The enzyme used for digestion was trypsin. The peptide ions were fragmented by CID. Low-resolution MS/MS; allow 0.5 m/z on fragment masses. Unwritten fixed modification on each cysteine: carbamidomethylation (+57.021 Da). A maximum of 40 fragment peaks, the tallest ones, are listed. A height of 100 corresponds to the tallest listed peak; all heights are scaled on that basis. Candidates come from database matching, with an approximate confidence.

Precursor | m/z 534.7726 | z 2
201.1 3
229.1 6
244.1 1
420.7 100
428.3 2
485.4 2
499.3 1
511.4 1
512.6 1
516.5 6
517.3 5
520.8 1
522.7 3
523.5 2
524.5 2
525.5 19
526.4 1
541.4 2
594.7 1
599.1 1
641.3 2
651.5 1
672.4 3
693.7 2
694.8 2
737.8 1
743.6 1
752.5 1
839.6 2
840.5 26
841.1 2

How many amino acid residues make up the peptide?
Number of residues: 9.

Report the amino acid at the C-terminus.
Residue: arginine (R).

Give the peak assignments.
201.1 is a2, 229.1 is b2, 420.7 is y7 2+, 428.3 is y3, 525.5 is parent-H2O 2+, 672.4 is y5, 840.5 is y7

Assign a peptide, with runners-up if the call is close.
VEPAMIENR(+10)
How sure: 99%